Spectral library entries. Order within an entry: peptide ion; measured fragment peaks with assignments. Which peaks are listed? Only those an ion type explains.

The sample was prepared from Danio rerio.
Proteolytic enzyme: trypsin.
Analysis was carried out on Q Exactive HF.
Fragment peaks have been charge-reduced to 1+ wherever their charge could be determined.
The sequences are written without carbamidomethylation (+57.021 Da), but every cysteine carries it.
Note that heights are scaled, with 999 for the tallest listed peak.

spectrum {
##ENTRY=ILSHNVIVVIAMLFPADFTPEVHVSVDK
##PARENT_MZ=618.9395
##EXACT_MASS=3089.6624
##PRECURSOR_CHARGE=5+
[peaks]
1009.534;999 (y9)
975.599;690 (b9)
1540.772;463 (y14)
1088.687;462 (b10)
1159.721;335 (b11)
876.535;333 (b8)
284.125;282 (internal-PAD)
664.381;280 (b6)
777.461;214 (b7)
1110.569;213 (y10)
514.256;149 (y14^3)
316.168;110 (internal-IAM)
684.361;84 (y6)
431.192;80 (internal-FPAD)
448.240;80 (y4)
762.385;75 (y14-NH3^2)
532.240;74 (internal-PADFT)
1257.644;70 (y11)
844.410;67 (y15^2)
261.162;64 (internal-LF)
783.446;62 (y7)
213.160;59 (internal-VI)
235.108;54 (internal-DF-CO)
233.166;52 (internal-LF-CO)
722.366;47 (y13^2)
547.313;43 (y5)
284.199;36 (internal-VIA)
326.174;32 (internal-PEV)
263.103;31 (internal-DF)
}
How sure: firm

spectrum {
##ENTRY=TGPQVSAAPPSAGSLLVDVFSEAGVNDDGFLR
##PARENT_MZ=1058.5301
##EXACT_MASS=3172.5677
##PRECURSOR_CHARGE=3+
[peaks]
992.480;999 (y9)
1063.516;700 (y10)
712.364;684 (b8)
836.392;550 (y7)
1426.665;503 (y13)
694.352;496 (b8-H2O)
1279.596;492 (y12)
492.292;283 (y4)
2462.213;177 (y24)
935.458;172 (y8)
483.259;163 (b5)
607.322;162 (y5)
1192.565;147 (y11)
1739.808;114 (y16)
1640.741;102 (y15)
1525.736;93 (y14)
1303.666;91 (b15-H2O)
1321.670;87 (b15)
1434.748;70 (b16)
1190.573;67 (b14-H2O)
288.205;59 (y2)
226.119;58 (internal-PQ)
325.189;57 (internal-PQV)
722.349;57 (y6)
384.189;54 (b4)
623.318;51 (b7-H2O)
641.324;39 (b7)
684.371;38 (a8)
466.236;36 (b5-NH3)
1208.605;35 (b14)
465.249;32 (b5-H2O)
554.291;29 (internal-PQVSAA)
1409.651;26 (y13-NH3)
1527.770;26 (y31-H2O^2)
}
How sure: firm

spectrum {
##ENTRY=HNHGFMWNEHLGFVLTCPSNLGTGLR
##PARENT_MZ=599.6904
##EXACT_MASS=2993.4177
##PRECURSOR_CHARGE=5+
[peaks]
1706.765;999 (b14)
1607.697;994 (b13)
503.295;624 (y5)
914.508;514 (y9)
1579.704;354 (a13)
215.140;251 (internal-LT)
616.379;195 (y6)
1902.897;195 (b16-H2O)
897.486;181 (y9-NH3)
910.425;165 (b15^2)
817.457;137 (y8)
1678.774;135 (a14)
1460.630;80 (b12)
252.110;76 (b2)
1290.524;71 (b10)
1403.612;68 (b11)
446.273;68 (y4)
896.492;66 (y9-H2O)
299.136;64 (internal-PSN)
730.818;63 (b12^2)
1688.745;58 (b14-H2O)
1153.469;48 (b9)
1590.674;47 (b13-NH3)
371.157;37 (b3-H2O)
1920.902;37 (b16)
281.125;36 (internal-PSN-H2O)
713.398;36 (y7-NH3)
345.225;35 (y3)
449.243;34 (y9-NH3^2)
1443.610;30 (b12-NH3)
486.270;26 (y5-NH3)
485.284;22 (y5-H2O)
}
How sure: firm

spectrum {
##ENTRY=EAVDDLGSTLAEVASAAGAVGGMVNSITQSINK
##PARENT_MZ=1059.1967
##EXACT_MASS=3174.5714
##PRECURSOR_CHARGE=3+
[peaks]
1348.694;999 (y13)
1103.599;306 (y10)
1300.630;289 (b13)
1004.547;252 (y9)
690.383;234 (y6)
461.271;234 (y4)
1291.660;216 (y12)
261.158;181 (y2)
1447.753;176 (y14)
1371.668;165 (b14)
1201.562;165 (b12)
1234.644;118 (y11)
589.334;114 (y5)
1575.831;109 (y16)
1072.509;103 (b11)
512.200;99 (b5-H2O)
643.291;88 (b6)
890.496;80 (y8)
300.157;78 (b3)
228.135;70 (internal-IN)
682.309;66 (b7-H2O)
787.356;63 (b8)
983.469;62 (b10-H2O)
1001.463;59 (b10)
244.126;53 (y2-NH3)
625.290;46 (b6-H2O)
230.114;40 (internal-TQ)
803.470;36 (y7)
672.356;36 (y6-H2O)
}
How sure: firm